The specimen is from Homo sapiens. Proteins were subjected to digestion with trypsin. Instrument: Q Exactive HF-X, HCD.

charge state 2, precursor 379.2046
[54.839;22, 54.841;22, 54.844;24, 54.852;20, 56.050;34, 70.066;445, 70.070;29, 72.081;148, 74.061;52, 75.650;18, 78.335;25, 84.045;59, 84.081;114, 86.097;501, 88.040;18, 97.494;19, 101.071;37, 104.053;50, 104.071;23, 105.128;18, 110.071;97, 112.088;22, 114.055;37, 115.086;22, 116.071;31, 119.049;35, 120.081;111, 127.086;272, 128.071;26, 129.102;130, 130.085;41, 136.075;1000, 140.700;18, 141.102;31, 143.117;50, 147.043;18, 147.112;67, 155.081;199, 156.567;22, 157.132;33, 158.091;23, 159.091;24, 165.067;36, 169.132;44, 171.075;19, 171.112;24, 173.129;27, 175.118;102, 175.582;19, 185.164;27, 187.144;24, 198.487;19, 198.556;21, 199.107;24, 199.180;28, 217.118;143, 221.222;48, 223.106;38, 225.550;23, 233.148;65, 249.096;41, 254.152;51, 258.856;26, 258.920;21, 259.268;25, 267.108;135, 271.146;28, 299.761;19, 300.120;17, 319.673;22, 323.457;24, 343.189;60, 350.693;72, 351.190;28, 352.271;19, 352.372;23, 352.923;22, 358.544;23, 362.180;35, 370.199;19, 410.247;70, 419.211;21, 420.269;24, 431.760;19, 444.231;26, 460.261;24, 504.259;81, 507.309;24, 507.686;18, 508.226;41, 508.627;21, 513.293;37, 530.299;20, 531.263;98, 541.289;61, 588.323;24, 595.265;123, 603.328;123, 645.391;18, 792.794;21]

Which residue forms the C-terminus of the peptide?
T = threonine.

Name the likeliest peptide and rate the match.
GPVRMPT
Confidence: 0.95

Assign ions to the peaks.
imm(P) 70.066, imm(V) 72.081, imm(T) 74.061, imm(M) 104.053, imm(R-NH3) 112.088, a2 127.086, b2 155.081, y2-H2O 199.107, y2 217.118, b3 254.152, b5^2+ 271.146, b6^2+ 319.673, y6^2+ 350.693, prec-H2O^2+ 370.199, b4 410.247, y4 504.259, a5 513.293, b5 541.289, y5 603.328

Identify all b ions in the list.
b2, b3, b4, b5 and b6.

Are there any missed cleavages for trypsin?
1 (after R4).

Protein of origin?
Small ribosomal subunit protein uS10 (RPS20, P60866), residues 52 to 58.

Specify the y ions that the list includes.
y2, y4, y5 and y6.